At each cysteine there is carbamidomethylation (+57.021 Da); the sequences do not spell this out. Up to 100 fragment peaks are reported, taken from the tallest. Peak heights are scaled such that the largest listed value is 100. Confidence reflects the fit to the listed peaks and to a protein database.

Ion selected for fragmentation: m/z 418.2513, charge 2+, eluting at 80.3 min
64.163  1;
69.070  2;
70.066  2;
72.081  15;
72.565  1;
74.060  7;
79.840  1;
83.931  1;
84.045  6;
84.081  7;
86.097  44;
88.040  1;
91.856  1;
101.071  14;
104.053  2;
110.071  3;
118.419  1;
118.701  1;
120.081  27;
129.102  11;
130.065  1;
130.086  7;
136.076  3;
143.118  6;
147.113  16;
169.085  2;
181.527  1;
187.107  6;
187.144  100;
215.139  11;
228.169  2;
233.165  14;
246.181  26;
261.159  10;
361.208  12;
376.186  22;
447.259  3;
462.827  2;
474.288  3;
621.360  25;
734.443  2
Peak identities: 147.113 is y1, 246.181 is y2, 361.208 is y3, 474.288 is y4, 621.360 is y5, 734.443 is y6, 215.139 is b2, 129.102 is y1-H2O, 130.086 is y1-NH3, 228.169 is y2-H2O, 74.060 is a1, 187.144 is a2, 233.165 is int. LF-CO, 261.159 is int. LF, 376.186 is int. FID, 72.081 is imm V, 84.081 is imm K-NH3, 86.097 is imm L/I, 88.040 is imm D, 120.081 is imm F
First choice: TLFIDVK (confidence 99%)
Theoretical neutral mass: 834.4851 Da
Error: +3.5 ppm
Cleavages seen: 6 of 6
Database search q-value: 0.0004
Order not fixed by the main ion series: none

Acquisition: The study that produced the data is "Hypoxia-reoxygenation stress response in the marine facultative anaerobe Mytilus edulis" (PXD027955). Sampled organism(s): Mytilus edulis. Sample details: material: digestive gland mitochondria; extract: phosphoprotein enrichment; treatment: normoxic control. Enzyme used for proteolysis: trypsin. The peptides were measured on Q Exactive.